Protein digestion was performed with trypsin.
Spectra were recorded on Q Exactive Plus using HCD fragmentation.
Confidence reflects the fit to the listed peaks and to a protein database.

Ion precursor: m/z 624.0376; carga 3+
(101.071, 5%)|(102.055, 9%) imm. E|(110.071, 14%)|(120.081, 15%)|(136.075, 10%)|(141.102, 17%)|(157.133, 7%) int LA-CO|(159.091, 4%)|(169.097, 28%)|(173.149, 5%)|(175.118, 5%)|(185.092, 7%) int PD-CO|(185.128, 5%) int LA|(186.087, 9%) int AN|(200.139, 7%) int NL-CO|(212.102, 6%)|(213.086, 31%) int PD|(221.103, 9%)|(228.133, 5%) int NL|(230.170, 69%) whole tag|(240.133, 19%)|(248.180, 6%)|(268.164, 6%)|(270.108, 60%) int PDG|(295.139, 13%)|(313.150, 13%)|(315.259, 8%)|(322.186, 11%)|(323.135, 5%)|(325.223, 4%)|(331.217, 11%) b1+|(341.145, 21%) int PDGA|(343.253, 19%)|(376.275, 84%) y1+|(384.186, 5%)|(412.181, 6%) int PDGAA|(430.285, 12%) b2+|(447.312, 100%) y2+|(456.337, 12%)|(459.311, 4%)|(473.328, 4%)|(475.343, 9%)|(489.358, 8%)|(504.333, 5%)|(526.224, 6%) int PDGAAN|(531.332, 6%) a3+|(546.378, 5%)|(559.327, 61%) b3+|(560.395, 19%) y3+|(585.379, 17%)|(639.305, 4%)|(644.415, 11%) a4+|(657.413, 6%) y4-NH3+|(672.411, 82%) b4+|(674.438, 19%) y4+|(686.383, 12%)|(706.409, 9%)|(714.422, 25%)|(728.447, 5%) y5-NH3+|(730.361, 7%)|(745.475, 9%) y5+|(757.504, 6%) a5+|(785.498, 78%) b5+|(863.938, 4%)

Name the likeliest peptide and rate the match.
[TMT6plex]-TVELLPDGAANLAK[TMT6plex], probability 0.99

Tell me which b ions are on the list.
b1, b2, b3, b4 and b5.

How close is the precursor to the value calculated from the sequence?
Since the calculated m/z is 624.0398, the error works out to -3.6 ppm.

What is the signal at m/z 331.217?
The annotation at m/z 331.217 is b1+, which stands for the first residue (T), charge 1+.